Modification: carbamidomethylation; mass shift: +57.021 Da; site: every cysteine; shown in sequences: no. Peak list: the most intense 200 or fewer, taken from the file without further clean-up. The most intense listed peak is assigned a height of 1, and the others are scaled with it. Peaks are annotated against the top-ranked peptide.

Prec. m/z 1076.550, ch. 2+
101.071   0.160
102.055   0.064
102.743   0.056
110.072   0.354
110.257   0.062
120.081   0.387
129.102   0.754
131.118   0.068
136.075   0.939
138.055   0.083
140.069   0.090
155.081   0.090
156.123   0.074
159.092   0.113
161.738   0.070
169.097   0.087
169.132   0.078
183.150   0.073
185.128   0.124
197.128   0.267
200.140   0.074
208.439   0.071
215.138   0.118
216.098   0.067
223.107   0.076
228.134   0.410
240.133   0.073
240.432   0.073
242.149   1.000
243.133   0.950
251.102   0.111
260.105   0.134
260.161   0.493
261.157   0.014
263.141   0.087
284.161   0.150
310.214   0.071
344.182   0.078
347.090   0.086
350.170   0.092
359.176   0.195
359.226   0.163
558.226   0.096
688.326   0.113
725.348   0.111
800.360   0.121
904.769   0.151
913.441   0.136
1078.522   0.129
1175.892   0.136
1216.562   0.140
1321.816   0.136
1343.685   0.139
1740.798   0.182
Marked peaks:
101.071	a1
102.055	immonium E
136.075	immonium Y
242.149	y2-H2O
243.133	y2-NH3
260.105	b2
260.161	y2
344.182	TLE internal
350.170	SYV internal
359.176	b3
359.226	y3
558.226	b5-NH3
688.326	b6
800.360	b7-NH3
913.441	b8-NH3
1216.562	b11
Likeliest peptide: QMVDTLEINGDITLSYVQI - highly likely, 90%
PTMs: none | Elemental formula: C94H154N22O33S | Calculated mass: 2151.0769 Da | Explained intensity: 48% | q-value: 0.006 | From protein: Galectin-4 (Lgals4, Q8K419) | Location: 308-326 | Species: Mus musculus | Measured neutral mass: 2151.085 Da | Order not shown by the fragments: Q1-M2, D4-L6, E7-D11, I12-Y16, Q18-I19

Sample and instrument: The sample under study is from Mus musculus. Recorded for this sample: extract: 80% acetonitrile supernatant, HLB solid phase extraction, reduced and alkylated peptides. Sample preparation did not include digestion with a protease. Instrument: Q Exactive.